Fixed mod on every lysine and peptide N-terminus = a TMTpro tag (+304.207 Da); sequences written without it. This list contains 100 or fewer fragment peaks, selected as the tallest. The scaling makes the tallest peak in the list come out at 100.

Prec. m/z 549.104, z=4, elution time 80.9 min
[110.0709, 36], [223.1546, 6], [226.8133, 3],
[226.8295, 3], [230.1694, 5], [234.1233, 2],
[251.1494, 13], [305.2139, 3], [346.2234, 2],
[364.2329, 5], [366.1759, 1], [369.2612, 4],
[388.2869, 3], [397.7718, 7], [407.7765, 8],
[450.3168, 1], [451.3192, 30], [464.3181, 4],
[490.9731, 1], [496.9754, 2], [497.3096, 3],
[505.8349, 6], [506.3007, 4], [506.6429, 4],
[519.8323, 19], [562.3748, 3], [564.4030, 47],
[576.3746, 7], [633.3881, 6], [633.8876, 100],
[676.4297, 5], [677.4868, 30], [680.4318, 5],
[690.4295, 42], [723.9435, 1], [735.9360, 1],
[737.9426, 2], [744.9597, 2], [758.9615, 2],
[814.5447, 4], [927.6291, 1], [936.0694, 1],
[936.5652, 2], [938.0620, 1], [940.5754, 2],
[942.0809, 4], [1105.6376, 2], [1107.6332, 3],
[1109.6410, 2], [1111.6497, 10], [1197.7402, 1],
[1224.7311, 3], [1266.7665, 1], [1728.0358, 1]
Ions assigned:
* 451.3192 = y1 +K
* 564.4030 = y2 +L
* 677.4868 = y3 +L
* 814.5447 = y4 +H
* 407.7765 = y4^2+
* 927.6291 = y5 +L
* 464.3181 = y5^2+
* 369.2612 = b1^2+ +K
* 397.7718 = b2^2+ +G
* 519.8323 = b4^2+ +PF
* 576.3746 = b5^2+ +I
* 1266.7665 = b6 +D
* 633.8876 = b6^2+
* 690.4295 = b7^2+ +L
* 758.9615 = b8^2+ +H
* 223.1546 = LH-CO internal
* 251.1494 = LH internal
* 364.2329 = LHL internal
* 366.1759 = DLH internal
* 110.0709 = imm. H
* 305.2139 = tag ion
Putative peptide: KGPFIDLHLLK
Confidence: 0.99
Calculated mass: 2192.3867 Da | Share of listed intensity explained: 79% | Precursor neutral mass: 2192.387 Da | Residues the ladder does not order: P3-F4

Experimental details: The enzyme used for digestion was trypsin. Instrument | Orbitrap Fusion Lumos.